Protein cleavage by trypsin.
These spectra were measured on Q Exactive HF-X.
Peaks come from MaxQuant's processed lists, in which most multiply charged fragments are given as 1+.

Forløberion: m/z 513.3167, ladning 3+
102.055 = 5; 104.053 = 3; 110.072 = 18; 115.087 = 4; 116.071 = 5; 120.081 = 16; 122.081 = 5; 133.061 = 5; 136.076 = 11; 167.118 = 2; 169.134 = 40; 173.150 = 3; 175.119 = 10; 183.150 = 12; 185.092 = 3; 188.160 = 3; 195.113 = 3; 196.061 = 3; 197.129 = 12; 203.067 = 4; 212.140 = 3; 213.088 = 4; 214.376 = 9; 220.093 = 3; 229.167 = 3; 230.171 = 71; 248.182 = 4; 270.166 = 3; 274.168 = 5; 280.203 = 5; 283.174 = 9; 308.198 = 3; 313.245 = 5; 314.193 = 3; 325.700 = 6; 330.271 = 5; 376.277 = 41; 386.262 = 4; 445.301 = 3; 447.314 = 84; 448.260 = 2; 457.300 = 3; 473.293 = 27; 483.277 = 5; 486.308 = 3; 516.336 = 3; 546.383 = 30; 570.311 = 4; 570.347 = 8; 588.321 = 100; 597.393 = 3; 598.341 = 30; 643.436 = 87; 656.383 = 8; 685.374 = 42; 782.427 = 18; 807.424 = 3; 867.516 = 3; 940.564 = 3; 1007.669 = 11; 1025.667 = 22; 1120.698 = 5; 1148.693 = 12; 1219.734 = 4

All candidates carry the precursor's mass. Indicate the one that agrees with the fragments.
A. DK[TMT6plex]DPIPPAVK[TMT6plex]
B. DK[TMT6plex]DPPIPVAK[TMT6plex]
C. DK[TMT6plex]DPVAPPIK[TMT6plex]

B
b and y ions with a match: 7 for A, 9 for B and 4 for C.

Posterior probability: 99%
Peak annotations: 167.118 -> int(PP-28), 169.134 -> int(PV-28), 185.092 -> int(DP-28), 195.113 -> int(PP), 197.129 -> int(PV), 213.088 -> int(DP), 230.171 -> tag ion, 308.198 -> int(PPI), 376.277 -> y1, 445.301 -> a2, 447.314 -> y2, 448.260 -> b6(2+), 473.293 -> b2, 546.383 -> y3, 570.311 -> b3-18, 570.347 -> int(K[TMT6plex]DP), 588.321 -> b3, 643.436 -> y4, 685.374 -> b4, 782.427 -> b5